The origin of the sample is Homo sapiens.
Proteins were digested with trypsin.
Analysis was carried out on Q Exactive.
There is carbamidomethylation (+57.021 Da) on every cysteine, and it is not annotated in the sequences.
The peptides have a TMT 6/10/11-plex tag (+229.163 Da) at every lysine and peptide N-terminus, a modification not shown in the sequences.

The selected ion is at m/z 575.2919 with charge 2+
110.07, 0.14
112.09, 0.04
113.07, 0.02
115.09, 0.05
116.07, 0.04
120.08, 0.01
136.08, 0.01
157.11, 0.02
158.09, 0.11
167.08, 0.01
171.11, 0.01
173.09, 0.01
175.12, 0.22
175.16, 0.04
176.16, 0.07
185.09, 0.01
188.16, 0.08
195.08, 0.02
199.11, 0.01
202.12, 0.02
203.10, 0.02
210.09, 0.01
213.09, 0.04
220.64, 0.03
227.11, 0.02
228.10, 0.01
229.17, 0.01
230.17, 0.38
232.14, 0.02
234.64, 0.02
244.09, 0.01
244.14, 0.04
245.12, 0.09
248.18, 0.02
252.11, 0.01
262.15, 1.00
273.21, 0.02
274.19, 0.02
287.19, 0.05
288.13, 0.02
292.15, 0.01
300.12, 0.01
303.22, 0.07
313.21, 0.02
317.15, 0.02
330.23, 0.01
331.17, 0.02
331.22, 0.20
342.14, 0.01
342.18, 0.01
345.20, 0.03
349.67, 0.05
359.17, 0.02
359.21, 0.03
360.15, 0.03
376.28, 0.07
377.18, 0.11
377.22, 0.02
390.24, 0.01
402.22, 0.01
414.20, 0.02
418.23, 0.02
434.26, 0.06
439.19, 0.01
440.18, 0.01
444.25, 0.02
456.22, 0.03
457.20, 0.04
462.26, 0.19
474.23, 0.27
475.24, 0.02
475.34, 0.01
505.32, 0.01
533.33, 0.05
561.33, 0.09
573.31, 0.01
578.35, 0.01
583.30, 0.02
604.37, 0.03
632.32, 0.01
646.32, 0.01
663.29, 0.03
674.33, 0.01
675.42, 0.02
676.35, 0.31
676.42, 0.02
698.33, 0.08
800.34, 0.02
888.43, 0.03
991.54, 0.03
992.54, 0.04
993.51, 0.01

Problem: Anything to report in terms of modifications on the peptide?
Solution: Reportable modification: yes; deamidation on N6.

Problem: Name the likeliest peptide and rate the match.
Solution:
* TMVDPN(+0.98)SR | 99%

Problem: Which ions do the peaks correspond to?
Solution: {"112.09": "R-NH3 immonium", "157.11": "y(1)-H2O", "158.09": "y(1)-NH3", "175.12": "y(1)", "185.09": "internal DP-CO", "213.09": "internal DP", "230.17": "cleaved tag", "244.14": "y(2)-H2O", "245.12": "y(2)-NH3", "262.15": "y(2)", "300.12": "internal PN(+0.98)S", "303.22": "a(1)", "331.22": "b(1)", "359.17": "y(3)-H2O", "360.15": "y(3)-NH3", "377.18": "y(3)", "434.26": "a(2)", "444.25": "b(2)-H2O", "456.22": "y(4)-H2O", "457.20": "y(4)-NH3", "462.26": "b(2)", "474.23": "y(4)", "533.33": "a(3)", "561.33": "b(3)", "676.35": "b(4)", "888.43": "b(6)"}

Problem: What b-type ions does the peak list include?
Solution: b1, b2, b3, b4 and b6.

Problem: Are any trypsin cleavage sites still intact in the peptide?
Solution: There are none.